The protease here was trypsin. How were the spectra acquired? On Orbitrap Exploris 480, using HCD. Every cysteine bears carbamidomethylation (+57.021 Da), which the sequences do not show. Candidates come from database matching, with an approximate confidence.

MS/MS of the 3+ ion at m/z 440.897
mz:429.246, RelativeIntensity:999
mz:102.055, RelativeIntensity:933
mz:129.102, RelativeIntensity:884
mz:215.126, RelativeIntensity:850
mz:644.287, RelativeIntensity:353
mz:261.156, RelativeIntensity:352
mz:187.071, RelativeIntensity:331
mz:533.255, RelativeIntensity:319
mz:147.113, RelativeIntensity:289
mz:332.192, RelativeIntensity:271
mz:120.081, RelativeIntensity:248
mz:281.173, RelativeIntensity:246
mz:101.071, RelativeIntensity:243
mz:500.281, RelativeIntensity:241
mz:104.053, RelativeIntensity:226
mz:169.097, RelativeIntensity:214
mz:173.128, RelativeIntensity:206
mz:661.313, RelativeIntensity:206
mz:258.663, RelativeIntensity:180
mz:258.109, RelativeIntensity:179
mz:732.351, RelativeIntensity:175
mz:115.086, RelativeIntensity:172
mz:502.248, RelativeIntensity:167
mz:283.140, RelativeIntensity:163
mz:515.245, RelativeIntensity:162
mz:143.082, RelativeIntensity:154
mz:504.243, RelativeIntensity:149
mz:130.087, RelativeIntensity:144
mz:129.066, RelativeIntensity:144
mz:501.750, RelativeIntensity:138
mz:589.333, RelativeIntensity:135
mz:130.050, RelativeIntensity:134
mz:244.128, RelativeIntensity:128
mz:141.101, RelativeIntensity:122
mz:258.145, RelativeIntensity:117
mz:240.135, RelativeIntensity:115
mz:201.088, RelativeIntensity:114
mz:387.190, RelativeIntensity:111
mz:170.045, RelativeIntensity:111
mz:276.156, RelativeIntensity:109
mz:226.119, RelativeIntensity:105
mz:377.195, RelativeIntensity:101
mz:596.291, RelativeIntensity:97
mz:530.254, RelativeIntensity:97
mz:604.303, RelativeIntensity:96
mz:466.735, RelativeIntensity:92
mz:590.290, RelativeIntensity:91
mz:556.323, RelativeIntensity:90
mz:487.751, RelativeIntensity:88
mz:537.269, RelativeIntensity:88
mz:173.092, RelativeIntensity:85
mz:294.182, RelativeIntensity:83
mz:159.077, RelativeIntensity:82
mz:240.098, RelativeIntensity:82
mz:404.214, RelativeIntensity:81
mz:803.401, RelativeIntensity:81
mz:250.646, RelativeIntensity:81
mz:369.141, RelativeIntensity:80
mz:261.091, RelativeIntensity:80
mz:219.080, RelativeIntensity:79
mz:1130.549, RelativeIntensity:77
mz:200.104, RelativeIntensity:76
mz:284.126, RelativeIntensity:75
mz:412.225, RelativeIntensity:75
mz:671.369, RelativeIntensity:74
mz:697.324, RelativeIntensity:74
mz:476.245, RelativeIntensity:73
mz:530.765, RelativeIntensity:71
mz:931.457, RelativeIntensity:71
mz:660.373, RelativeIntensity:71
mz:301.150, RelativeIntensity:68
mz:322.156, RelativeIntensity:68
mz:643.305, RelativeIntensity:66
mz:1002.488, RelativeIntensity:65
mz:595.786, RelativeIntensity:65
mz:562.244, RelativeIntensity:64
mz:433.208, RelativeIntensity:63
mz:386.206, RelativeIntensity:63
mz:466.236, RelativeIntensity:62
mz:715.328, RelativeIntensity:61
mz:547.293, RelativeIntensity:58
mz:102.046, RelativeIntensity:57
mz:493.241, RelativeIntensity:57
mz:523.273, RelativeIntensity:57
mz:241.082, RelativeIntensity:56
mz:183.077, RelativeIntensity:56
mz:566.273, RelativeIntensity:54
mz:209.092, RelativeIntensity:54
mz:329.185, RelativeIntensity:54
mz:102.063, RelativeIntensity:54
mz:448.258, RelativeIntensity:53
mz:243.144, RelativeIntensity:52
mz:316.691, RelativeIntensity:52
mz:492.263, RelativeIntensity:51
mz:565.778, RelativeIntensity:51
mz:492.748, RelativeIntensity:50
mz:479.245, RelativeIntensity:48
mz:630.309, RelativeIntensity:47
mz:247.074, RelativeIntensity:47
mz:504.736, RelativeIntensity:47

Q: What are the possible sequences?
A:
1. IKEFAAQEQEK - 99%

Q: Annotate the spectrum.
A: 101.071 immonium Q | 102.055 immonium E | 120.081 immonium F | 129.102 y1-H2O | 130.087 y1-NH3 | 147.113 y1 | 250.646 b4-H2O 2+ | 258.145 y2-H2O | 276.156 y2 | 322.156 y5-H2O 2+ | 386.206 y3-H2O | 387.190 y3-NH3 | 404.214 y3 | 466.735 y8-H2O 2+ | 500.281 b4-H2O | 515.245 y4-H2O | 523.273 b9 2+ | 533.255 y4 | 589.333 b5 | 595.786 y10-NH3 2+ | 604.303 y10 2+ | 643.305 y5-H2O | 644.287 y5-NH3 | 660.373 b6 | 661.313 y5 | 715.328 y6-NH3 | 732.351 y6 | 803.401 y7
Probably co-isolated: KAEKVDMEAAGEAPANK, charge 4, m/z 440.47; its peaks: 261.156 y2 | 329.185 b3 | 332.192 y3 | 429.246 y4 | 671.369 b6 | 931.457 b8 | 1002.488 b9 | 1130.549 b11